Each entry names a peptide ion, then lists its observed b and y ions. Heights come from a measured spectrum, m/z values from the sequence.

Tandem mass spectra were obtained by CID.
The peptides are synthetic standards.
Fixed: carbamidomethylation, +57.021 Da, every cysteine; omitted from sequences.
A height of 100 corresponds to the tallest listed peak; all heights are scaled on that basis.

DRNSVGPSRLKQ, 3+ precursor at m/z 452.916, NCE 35
[
m/z=147.076, I=10 y(1)
m/z=237.109, I=1 b(4)^2
m/z=272.135, I=9 b(2)
m/z=275.171, I=1 y(2)
m/z=364.724, I=15 y(6)^2
m/z=386.178, I=2 b(3)
m/z=388.255, I=2 y(3)
m/z=393.235, I=24 y(7)^2
m/z=442.769, I=2 y(8)^2
m/z=473.210, I=5 b(4)
m/z=485.247, I=5 b(9)^2
m/z=486.285, I=8 y(9)^2
m/z=541.789, I=2 b(10)^2
m/z=544.357, I=1 y(4)
m/z=572.279, I=8 b(5)
m/z=605.836, I=100 b(11)^2
m/z=629.300, I=6 b(6)
m/z=631.389, I=5 y(5)
m/z=728.441, I=7 y(6)
m/z=785.463, I=10 y(7)
]

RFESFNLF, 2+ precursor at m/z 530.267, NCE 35
[
m/z=166.086, I=20 y(1)
m/z=279.170, I=9 y(2)
m/z=391.185, I=5 b(6)^2
m/z=393.213, I=3 y(3)
m/z=433.219, I=16 b(3)
m/z=447.727, I=100 b(7)^2
m/z=520.251, I=5 b(4)
m/z=627.314, I=2 y(5)
m/z=667.320, I=6 b(5)
m/z=781.363, I=31 b(6)
m/z=894.447, I=81 b(7)
]

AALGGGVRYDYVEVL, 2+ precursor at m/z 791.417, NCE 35
[
m/z=341.703, I=1 b(8)^2
m/z=360.213, I=2 y(3)
m/z=562.280, I=2 b(11)^2
m/z=611.814, I=9 b(12)^2
m/z=676.336, I=100 b(13)^2
m/z=682.399, I=3 b(8)
m/z=720.380, I=2 y(13)^2
m/z=725.870, I=98 b(14)^2
m/z=845.463, I=1 b(9)
m/z=900.435, I=1 y(7)
m/z=960.490, I=3 b(10)
m/z=1056.536, I=2 y(8)
m/z=1123.553, I=6 b(11)
m/z=1222.621, I=15 b(12)
m/z=1351.664, I=13 b(13)
]

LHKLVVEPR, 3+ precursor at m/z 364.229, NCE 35
[
m/z=136.589, I=1 y(2)^2
m/z=175.119, I=3 y(1)
m/z=201.111, I=4 y(3)^2
m/z=246.668, I=2 b(4)^2
m/z=251.150, I=30 b(2)
m/z=272.172, I=78 y(2)
m/z=296.202, I=22 b(5)^2
m/z=300.179, I=2 y(5)^2
m/z=345.737, I=16 b(6)^2
m/z=379.245, I=5 b(3)
m/z=401.214, I=31 y(3)
m/z=410.258, I=18 b(7)^2
m/z=420.769, I=33 y(7)^2
m/z=489.298, I=100 y(8)^2
m/z=492.329, I=7 b(4)
m/z=500.283, I=42 y(4)
m/z=591.398, I=12 b(5)
m/z=599.351, I=6 y(5)
m/z=712.435, I=7 y(6)
]

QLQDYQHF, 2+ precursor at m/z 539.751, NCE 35
[
m/z=166.086, I=5 y(1)
m/z=242.150, I=16 b(2)
m/z=297.637, I=4 y(4)^2
m/z=303.145, I=44 y(2)
m/z=355.151, I=1 y(5)^2
m/z=370.208, I=6 b(3)
m/z=419.180, I=43 y(6)^2
m/z=431.204, I=63 y(3)
m/z=457.212, I=13 b(7)^2
m/z=475.722, I=17 y(7)^2
m/z=485.235, I=10 b(4)
m/z=594.267, I=65 y(4)
m/z=648.299, I=4 b(5)
m/z=709.294, I=100 y(5)
m/z=776.357, I=5 b(6)
m/z=837.353, I=33 y(6)
m/z=950.437, I=4 y(7)
]